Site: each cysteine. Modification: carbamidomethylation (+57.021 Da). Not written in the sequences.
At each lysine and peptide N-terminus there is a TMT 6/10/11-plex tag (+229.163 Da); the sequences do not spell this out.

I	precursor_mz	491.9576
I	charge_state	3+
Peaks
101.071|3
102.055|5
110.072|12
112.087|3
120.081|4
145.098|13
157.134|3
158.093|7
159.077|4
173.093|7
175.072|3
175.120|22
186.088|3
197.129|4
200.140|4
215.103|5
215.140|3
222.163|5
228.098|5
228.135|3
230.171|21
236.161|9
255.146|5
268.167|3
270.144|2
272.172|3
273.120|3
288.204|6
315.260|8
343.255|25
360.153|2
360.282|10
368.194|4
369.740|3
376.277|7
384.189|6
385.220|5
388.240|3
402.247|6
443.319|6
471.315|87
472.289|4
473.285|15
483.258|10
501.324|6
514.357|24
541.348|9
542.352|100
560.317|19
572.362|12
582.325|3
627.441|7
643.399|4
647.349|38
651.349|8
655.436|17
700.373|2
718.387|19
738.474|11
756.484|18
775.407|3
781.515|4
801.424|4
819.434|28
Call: LQAITASSANLR (very high)
Monoisotopic mass: 1472.8514 Da
Mass error: -0.3 ppm
Bond coverage: 11 of 11
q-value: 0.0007
Protein: Lysine-specific demethylase 2A (KDM2A, Q9Y2K7)
Neutral mass: 1472.851 Da
Explained peaks: Imm-Q at 101.071, Imm-R-NH3 at 112.087, int. TA-CO at 145.098, y1-NH3+ at 158.093, int. AS at 159.077, int. TA at 173.093, int. SS at 175.072, y1+ at 175.120, int. AN at 186.088, int. IT-H2O at 197.129, int. NL-CO at 200.140, int. IT at 215.140, int. NL at 228.135, cleaved tag at 230.171, int. SAN at 273.120, y2+ at 288.204, a1+ at 315.260, b1+ at 343.255, int. SSAN at 360.153, y3-NH3+ at 385.220, y3+ at 402.247, a2+ at 443.319, b2+ at 471.315, y4+ at 473.285, a3+ at 514.357, b3+ at 542.352, y5+ at 560.317, a4+ at 627.441, y6+ at 647.349, b4+ at 655.436, y7-H2O+ at 700.373, y7+ at 718.387, b5-H2O+ at 738.474, b5+ at 756.484, y8-H2O+ at 801.424, y8+ at 819.434

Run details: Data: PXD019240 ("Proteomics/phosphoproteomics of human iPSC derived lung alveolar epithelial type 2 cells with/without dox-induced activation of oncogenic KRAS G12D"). Sample source (organism): Homo sapiens. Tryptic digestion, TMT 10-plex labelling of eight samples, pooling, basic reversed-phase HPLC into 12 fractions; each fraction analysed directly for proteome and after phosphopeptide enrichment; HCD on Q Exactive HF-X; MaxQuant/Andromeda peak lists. enzyme=trypsin. Instrument of acquisition: Q Exactive HF-X. Fragment m/z values are singly charged equivalents where a charge could be assigned, and as recorded otherwise.